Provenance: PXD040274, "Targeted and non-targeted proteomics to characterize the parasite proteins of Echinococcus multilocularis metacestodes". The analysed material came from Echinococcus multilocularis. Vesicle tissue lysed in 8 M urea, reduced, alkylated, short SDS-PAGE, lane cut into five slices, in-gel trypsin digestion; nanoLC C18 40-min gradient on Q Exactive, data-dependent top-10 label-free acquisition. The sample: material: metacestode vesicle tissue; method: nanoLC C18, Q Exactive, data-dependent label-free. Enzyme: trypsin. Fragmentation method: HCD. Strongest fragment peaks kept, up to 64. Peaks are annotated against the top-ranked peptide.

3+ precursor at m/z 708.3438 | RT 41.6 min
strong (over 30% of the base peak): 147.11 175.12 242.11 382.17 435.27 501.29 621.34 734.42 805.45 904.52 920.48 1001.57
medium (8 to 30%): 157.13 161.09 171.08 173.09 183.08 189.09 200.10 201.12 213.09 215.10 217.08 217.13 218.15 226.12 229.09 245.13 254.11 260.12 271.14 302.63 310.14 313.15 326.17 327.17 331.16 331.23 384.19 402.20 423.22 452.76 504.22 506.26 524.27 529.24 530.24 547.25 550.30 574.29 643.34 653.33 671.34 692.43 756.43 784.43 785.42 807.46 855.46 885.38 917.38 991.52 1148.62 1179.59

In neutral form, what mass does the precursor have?
A neutral mass of 2122.010 Da follows from (m/z − 1.00728) × 3.

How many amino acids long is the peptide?
The peptide is 22 residues long.

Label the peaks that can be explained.
  161.09 a2
  171.08 b2-H2O
  175.12 y1
  189.09 b2
  242.11 b3-H2O
  260.12 b3
  313.15 b4-H2O
  327.17 APTG internal
  331.16 b4
  384.19 b5-H2O
  402.20 b5
  435.27 y3
  550.30 y4
  621.34 y5
  734.42 y6
  805.45 y7
  920.48 y8
  991.52 y9
  1179.59 y11

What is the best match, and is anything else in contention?
TSAAAPTGASESTADALADIFR
Certainty: secure, 99%

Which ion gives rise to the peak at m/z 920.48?
You are looking at y8 at m/z 920.48, which corresponds to the last 8 residues (DALADIFR), charge 1+.

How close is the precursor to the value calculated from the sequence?
m/z calculated: 708.3466. Resulting error: -3.9 ppm.

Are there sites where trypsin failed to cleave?
None were missed.

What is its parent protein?
AP complex subunit beta (EmuJ_000240100, A0A087W1W6), residues 690 to 711.